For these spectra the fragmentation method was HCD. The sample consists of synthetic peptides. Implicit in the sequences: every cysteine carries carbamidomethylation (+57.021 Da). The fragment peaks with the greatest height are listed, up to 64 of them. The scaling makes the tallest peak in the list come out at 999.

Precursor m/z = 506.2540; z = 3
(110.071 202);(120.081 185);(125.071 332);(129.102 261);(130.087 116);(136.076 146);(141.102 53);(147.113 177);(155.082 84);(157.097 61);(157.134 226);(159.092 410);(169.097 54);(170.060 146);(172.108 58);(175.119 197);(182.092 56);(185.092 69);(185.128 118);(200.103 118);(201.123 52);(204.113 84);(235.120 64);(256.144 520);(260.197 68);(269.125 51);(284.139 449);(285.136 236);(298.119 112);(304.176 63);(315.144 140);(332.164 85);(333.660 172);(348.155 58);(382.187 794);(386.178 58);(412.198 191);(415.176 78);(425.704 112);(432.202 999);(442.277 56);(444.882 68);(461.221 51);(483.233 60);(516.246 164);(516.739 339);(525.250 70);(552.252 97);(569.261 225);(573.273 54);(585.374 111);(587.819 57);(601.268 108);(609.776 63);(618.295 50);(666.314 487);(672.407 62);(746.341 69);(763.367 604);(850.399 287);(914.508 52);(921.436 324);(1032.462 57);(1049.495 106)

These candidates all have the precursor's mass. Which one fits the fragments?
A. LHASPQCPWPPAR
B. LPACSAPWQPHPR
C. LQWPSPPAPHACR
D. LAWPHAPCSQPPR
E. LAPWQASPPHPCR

Final answer: E, LAPWQASPPHPCR. For the b and y ions, the match counts are 2 for A, 2 for B, 1 for C, 4 for D and 16 for E.

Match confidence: near certain
Ion assignments: 110.071 H immonium | 141.102 int. AP-CO | 157.097 int. SP-CO | 157.134 a2 | 159.092 W immonium | 169.097 int. AP | 172.108 int. QA-CO | 175.119 y1 | 185.092 int. SP | 185.128 b2 | 200.103 int. QA | 235.120 int. PH | 256.144 int. PW-CO | 284.139 int. PW | 285.136 y4++ | 315.144 int. WQ | 333.660 y5++ | 382.187 y6++ | 412.198 int. PWQ | 415.176 y3-NH3 | 425.704 y7++ | 432.202 y3 | 444.882 y11+++ | 461.221 y8++ | 483.233 int. APWQ | 516.246 y9-H2O++ | 516.739 y9-NH3++ | 525.250 y9++ | 569.261 y4 | 609.776 y10-NH3++ | 618.295 y10++ | 666.314 y5 | 746.341 y6-NH3 | 763.367 y6 | 850.399 y7 | 921.436 y8 | 1032.462 y9-NH3 | 1049.495 y9